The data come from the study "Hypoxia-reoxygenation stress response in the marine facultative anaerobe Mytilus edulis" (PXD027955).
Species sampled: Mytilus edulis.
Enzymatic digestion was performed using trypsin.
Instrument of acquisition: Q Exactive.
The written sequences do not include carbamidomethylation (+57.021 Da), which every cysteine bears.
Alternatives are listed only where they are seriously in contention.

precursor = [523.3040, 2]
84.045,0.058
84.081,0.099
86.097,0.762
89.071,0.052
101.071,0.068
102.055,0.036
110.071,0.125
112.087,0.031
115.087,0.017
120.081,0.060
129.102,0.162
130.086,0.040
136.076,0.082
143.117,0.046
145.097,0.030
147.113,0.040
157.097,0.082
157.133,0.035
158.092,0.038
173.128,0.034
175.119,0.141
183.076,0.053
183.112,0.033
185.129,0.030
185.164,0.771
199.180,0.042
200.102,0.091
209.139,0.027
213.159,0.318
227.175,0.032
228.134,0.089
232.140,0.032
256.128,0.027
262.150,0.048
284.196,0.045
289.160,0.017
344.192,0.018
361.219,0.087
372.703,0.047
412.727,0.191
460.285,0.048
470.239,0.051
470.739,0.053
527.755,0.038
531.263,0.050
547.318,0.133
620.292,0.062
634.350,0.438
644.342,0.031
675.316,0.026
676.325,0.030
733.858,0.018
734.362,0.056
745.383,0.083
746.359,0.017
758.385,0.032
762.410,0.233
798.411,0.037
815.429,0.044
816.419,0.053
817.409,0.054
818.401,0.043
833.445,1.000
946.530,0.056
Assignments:
immonium Q-NH3: 84.045
immonium L/I: 86.097
immonium Q: 101.071
immonium R-NH3: 112.087
int IA-CO: 157.133
y1-NH3: 158.092
y1: 175.119
int IA: 185.129
a2: 185.164
int AQ: 200.102
b2: 213.159
y2: 262.150
b3: 284.196
y3-NH3: 344.192
y3: 361.219
y7-H2O++: 372.703
y4: 460.285
y5: 547.318
y6: 634.350
y7-NH3: 745.383
y7: 762.410
y8-H2O: 815.429
y8-NH3: 816.419
y8: 833.445
y9: 946.530
Best match: VIAQSSVVSR
Match confidence: very high
Modifications: none | Share of listed intensity explained: 70% | Cleavages seen: 9 of 9 | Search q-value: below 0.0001 | Neutral mass: 1044.593 Da | Order not fixed by the main ion series: none